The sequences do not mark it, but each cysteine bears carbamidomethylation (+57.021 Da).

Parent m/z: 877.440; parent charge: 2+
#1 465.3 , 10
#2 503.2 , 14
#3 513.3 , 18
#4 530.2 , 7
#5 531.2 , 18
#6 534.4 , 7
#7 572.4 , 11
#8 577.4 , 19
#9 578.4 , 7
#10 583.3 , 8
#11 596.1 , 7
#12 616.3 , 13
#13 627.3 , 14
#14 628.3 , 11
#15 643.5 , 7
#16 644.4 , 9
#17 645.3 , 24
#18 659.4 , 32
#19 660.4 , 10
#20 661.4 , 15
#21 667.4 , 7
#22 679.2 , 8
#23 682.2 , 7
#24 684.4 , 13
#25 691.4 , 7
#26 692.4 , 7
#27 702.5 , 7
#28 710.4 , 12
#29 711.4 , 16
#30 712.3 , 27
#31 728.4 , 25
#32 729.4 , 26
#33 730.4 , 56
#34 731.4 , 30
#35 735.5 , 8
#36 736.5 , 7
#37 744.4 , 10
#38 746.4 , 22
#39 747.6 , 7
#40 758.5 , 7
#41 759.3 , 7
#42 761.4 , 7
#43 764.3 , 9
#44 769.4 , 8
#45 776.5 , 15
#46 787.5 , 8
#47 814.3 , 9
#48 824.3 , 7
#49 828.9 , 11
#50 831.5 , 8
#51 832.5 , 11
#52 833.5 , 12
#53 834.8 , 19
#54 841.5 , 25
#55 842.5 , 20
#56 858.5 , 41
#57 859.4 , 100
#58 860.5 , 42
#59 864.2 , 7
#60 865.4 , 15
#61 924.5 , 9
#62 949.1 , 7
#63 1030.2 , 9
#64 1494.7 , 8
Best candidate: SREVYECPGAMTLIK - weak, 45%; ADFYVADIGEGARELK - very weak, 10%
The fragments do not clearly separate these candidates.
Precursor neutral mass: 1752.865 Da
Ion assignments under the best match:
764.3 b6
924.5 b7
1494.7 b13
659.4 y6-NH3
746.4 b6-H2O
660.4 y6-NH3 iso1

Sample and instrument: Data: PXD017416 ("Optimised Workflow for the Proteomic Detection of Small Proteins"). Taxonomy: Bacillus subtilis subsp. subtilis str. 168. Sample details: strain: 168 trp+; material: cells (intracellular proteins); extract: Lys-C digest; method: LTQ Orbitrap Elite, CID. How were the ions fragmented? By CID. Fragment tolerance: 0.5 m/z.